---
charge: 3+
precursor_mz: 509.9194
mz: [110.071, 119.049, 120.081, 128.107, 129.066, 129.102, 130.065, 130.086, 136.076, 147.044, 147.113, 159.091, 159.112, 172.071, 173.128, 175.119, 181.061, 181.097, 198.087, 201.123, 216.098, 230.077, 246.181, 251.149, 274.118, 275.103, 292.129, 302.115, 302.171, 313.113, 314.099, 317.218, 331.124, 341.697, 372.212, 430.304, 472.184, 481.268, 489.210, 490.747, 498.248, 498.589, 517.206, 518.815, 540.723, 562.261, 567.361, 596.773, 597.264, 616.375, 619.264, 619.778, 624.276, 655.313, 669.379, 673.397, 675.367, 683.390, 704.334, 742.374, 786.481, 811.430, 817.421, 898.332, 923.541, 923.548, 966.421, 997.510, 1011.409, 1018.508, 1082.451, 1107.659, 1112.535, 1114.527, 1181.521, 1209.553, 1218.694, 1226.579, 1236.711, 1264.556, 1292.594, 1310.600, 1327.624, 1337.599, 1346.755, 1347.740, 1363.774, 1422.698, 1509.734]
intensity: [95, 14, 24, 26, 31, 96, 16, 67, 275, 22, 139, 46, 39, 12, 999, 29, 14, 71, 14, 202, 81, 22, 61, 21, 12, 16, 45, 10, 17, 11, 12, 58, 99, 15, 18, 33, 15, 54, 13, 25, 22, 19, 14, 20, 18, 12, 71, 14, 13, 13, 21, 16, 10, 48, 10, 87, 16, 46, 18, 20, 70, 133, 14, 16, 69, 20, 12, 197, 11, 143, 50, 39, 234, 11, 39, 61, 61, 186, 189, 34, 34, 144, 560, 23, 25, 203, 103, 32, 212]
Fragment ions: 110.071 -> immonium H, 129.102 -> y_1-H2O, 130.086 -> y_1-NH3, 147.113 -> y_1, 159.091 -> immonium W, 159.112 -> y_3++, 173.128 -> a_2, 198.087 -> internal TN-H2O, 201.123 -> b_2, 216.098 -> internal TN, 230.077 -> internal ND, 246.181 -> y_2, 251.149 -> internal HL, 274.118 -> internal DW-CO, 302.115 -> internal DW, 302.171 -> b_3, 313.113 -> internal TND-H2O, 317.218 -> y_3, 331.124 -> internal TND, 341.697 -> y_6++, 430.304 -> y_4, 490.747 -> y_8-NH3++, 517.206 -> internal TNDW, 540.723 -> b_9-H2O++, 567.361 -> y_5, 597.264 -> b_10-H2O++, 655.313 -> y_11-H2O++, 811.430 -> y_7, 997.510 -> y_8, 1112.535 -> y_9, 1209.553 -> y_10-NH3, 1226.579 -> y_10, 1264.556 -> b_11-H2O, 1310.600 -> y_11-NH3, 1327.624 -> y_11, 1422.698 -> y_12-H2O
Putative peptide: SLTNDWEDHLAVK (prob. 99%)
Modifications: none
Monoisotopic mass: 1526.7365 Da
Mass error: -0.1 ppm
Intensity explained: 62%
Bond coverage: 11 of 12
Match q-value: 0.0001
Measured neutral mass: 1526.736 Da
Order taken from the database: S1-L2

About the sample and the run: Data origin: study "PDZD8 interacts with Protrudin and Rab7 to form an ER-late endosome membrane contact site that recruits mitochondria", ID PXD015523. Sample source (organism): Homo sapiens. Conditions of this sample: strain: HCT116; material: cells; treatment: DSP crosslinking; extract: immunoprecipitation, on-bead tryptic digest. Enzymatic digestion was performed using trypsin. Analysis was carried out on Q Exactive Plus. Charge deconvolution was applied to those fragments whose charge was readable.